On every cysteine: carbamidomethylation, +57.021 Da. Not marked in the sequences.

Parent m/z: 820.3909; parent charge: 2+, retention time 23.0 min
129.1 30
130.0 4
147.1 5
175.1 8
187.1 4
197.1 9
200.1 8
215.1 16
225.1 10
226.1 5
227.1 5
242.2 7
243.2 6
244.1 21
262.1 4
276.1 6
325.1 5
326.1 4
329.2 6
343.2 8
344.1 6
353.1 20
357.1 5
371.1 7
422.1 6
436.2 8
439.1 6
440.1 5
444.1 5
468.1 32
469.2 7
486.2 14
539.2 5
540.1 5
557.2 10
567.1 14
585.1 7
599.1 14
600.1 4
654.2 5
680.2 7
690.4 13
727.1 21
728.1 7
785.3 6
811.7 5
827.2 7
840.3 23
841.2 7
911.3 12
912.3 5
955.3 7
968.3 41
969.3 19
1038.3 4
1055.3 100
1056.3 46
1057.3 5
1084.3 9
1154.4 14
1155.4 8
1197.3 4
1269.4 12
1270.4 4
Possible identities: {"ELQDVSGALQCYTR": 0.99}
PTMs: only the fixed ones; Monoisotopic mass: 1638.7672 Da; Protein: UDP-N-acetylglucosamine--peptide N-acetylglucosaminyltransferase 110 kDa subunit (sxc, Q7KJA9); Position in protein: 436-449; Order not shown by the fragments: E1-Q3
Peak annotations: 1055.3 = y9+, 1056.3 = y9+ iso1, 968.3 = y8+, 468.1 = b4-H2O+, 840.3 = y6+, 727.1 = y5+, 353.1 = b3-H2O+, 969.3 = y8+ iso1, 215.1 = a2+, 1154.4 = y10+, 567.1 = b5-H2O+, 486.2 = b4+, 599.1 = y4+, 690.4 = y12-H2O++, 911.3 = y7+, 1269.4 = y11+, 225.1 = b2-H2O+, 557.2 = a5+, 343.2 = a3+, 1155.4 = y10+ iso1, 175.1 = y1+, 585.1 = b5+, 371.1 = b3+, 728.1 = y5+ iso1, 841.2 = y6+ iso1, 422.1 = y3-NH3+, 439.1 = y3+, 276.1 = y2+, 912.3 = y7+ iso1, 654.2 = b6-H2O+, 1270.4 = y11+ iso1, 1038.3 = y9-NH3+, 600.1 = y4+ iso1

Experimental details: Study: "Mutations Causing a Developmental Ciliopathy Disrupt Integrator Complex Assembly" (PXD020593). The study covers Drosophila melanogaster and Homo sapiens. Digestion protease: trypsin. Acquired on Orbitrap Fusion. MS2 resolution: low (0.5 m/z tolerance).